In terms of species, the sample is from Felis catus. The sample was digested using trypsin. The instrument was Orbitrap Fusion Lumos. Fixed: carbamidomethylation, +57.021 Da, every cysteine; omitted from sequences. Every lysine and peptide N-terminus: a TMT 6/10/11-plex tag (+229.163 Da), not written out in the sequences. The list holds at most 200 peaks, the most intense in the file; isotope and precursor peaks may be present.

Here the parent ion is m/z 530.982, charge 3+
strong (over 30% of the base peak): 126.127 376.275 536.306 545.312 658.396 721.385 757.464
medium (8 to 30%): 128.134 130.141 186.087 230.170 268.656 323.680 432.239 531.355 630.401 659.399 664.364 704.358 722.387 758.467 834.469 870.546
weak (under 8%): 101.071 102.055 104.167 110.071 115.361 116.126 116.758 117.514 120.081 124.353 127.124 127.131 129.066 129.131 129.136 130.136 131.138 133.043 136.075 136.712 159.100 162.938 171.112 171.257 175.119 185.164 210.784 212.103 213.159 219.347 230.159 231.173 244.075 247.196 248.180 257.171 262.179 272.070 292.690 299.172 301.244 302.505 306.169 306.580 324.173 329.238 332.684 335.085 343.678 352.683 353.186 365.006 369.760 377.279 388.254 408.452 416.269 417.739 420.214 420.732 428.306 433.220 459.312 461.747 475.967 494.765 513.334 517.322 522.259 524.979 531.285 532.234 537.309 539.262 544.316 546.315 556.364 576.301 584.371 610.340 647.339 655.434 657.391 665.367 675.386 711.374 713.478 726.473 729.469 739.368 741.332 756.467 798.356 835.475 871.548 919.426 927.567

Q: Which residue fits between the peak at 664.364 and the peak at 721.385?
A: Difference 57.021, in line with glycine (G) (residue mass 57.021).

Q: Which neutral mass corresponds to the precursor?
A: 1589.924 Da [(m/z − 1.00728) × 3].

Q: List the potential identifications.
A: VSEIVIGQCK, 99%

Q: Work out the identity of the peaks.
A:
Imm-Q	101.07
Imm-E	102.06
reporter	126.13
reporter	127.12
reporter	127.13
reporter	128.13
reporter	129.13
reporter	129.14
reporter	130.14
reporter	130.14
reporter	131.14
Imm-C(cam)	133.04
int. IG	171.11
int. IV-CO	185.16
int. GQ	186.09
int. IV	213.16
whole tag	230.17
whole tag 13C	231.17
y2++	268.66
int. IGQ	299.17
a1+	301.24
y3-NH3++	324.17
b1+	329.24
y3++	332.68
y4-NH3++	352.68
y4-NH3++ 13C	353.19
y1+	376.28
y1+ 13C	377.28
b2+	416.27
y5++	417.74
a3+	517.32
p-H2O+++	524.98
y2+	536.31
y2+ 13C	537.31
b3+	545.31
b3+ 13C	546.32
a4+	630.40
y3-NH3+	647.34
b4+	658.40
b4+ 13C	659.40
y3+	664.36
y3+ 13C	665.37
y4-NH3+	704.36
y4+	721.39
y4+ 13C	722.39
a5+	729.47
b5+	757.46
b5+ 13C	758.47
y5+	834.47
y5+ 13C	835.48
b6+	870.55
b6+ 13C	871.55
b7+	927.57